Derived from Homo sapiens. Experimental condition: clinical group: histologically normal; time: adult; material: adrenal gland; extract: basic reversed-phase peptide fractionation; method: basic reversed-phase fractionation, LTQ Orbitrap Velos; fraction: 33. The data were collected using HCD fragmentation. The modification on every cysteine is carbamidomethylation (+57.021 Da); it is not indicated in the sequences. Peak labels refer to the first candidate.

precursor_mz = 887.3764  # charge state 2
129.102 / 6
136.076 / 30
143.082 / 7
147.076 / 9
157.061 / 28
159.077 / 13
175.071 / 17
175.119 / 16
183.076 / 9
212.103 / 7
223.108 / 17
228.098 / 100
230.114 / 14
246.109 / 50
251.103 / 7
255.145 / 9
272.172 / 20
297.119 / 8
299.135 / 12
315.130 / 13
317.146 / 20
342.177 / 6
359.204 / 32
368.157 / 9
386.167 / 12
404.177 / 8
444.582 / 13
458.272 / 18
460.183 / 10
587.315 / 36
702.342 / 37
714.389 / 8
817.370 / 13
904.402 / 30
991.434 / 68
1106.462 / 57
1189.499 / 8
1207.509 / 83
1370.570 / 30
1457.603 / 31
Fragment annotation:
175.119,y1
272.172,y2
359.204,y3
458.272,y4
587.315,y5
702.342,y6
817.370,y7
904.402,y8
991.434,y9
1106.462,y10
1207.509,y11
1370.570,y12
1457.603,y13
175.071,b2
246.109,b3
317.146,b4
404.177,b5
255.145,y2-NH3
342.177,y3-NH3
1189.499,y11-H2O
157.061,b2-H2O
228.098,b3-H2O
299.135,b4-H2O
386.167,b5-H2O
147.076,a2
143.082,int AA
159.077,int SA
212.103,int SAA-H2O
223.108,int SY-CO
230.114,int SAA
251.103,int SY
136.076,imm Y
Interpretation: SSAASYTDSSDDEVSPR
Confidence in the match: 99%
Modifications: none
Molecular formula: C70H108N20O34
Calculated monoisotopic mass: 1772.7337 Da
Error: +2.6 ppm
Explained intensity: 92%
Backbone bonds with an ion: 15 of 16
Protein: S-adenosylhomocysteine hydrolase-like protein 1 (AHCYL1, O43865)
Measured neutral mass: 1772.738 Da
Residues whose order the peaks leave open: none